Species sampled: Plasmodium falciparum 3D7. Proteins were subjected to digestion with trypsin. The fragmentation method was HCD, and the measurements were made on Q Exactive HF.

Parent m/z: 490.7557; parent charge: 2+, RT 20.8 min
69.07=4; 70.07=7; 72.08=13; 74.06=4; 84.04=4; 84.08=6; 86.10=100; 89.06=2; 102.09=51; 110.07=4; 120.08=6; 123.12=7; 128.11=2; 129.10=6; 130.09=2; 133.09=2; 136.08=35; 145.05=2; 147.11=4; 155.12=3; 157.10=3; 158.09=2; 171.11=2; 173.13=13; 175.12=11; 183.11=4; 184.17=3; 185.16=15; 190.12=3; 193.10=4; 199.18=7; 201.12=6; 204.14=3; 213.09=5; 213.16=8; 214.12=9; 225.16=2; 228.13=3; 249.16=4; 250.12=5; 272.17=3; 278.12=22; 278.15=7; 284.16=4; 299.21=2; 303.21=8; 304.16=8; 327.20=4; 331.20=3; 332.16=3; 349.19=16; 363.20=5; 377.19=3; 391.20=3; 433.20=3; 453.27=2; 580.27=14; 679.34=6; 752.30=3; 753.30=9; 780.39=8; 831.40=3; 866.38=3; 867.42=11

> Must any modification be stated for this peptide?
No reportable modification.

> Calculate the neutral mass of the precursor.
(m/z − 1.00728) × 2 = 979.497 Da.

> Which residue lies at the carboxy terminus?
R, that is, arginine.

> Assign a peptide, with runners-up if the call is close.
ISTVFEER (secure)

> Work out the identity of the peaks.
  72.08 immonium V
  74.06 immonium T
  84.04 immonium E-18
  86.10 immonium L/I
  120.08 immonium F
  158.09 y1-17
  173.13 a2
  175.12 y1
  183.11 b2-18
  201.12 b2
  284.16 b3-18
  304.16 y2
  433.20 y3
  580.27 y4
  679.34 y5
  780.39 y6
  867.42 y7